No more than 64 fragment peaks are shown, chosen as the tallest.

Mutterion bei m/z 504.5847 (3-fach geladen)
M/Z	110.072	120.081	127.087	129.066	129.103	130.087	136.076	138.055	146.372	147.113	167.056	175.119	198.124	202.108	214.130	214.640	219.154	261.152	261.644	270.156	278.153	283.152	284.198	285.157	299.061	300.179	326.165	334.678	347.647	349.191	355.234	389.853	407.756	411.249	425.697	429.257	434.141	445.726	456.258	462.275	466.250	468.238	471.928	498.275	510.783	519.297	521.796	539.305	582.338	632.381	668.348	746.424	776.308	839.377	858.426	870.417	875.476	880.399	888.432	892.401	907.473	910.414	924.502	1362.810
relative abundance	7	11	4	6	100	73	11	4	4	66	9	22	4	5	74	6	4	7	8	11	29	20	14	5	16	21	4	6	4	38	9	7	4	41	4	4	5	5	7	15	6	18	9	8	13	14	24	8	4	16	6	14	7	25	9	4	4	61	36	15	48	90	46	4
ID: RGS[Phospho]KQENGLLAMK (0.99)
Mods: phosphorylation on S3
Molecular formula: C59H107N20O22PS
Calculated mass: 1510.7327 Da
Mass error: -0.3 ppm
Observed mass: 1510.732 Da
Explained peaks: 129.103: y1-H2O, 214.130: b2, 130.087: y1-NH3, 147.113: y1, 411.249: b4-H3PO4, 349.191: y3, 278.153: y2, 283.152: b3-H3PO4, 632.381: y6, 462.275: y4, 284.198: internal GLL, 746.424: y7, 270.156: b5-H3PO4 2+, 355.234: internal GLLA, 471.928: precursor-H3PO4 3+, 539.305: b5-H3PO4, 668.348: b6-H3PO4, 334.678: b6-H3PO4 2+, 285.157: internal NGL, 429.257: internal LLAM

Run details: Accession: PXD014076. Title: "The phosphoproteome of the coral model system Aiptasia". Origin (species): Exaiptasia diaphana. The sample: material: whole anemones; extract: TiO2 phosphopeptide enrichment after high pH fractionation. Enzyme: trypsin. Fragment m/z values are singly charged equivalents where a charge could be assigned, and as recorded otherwise.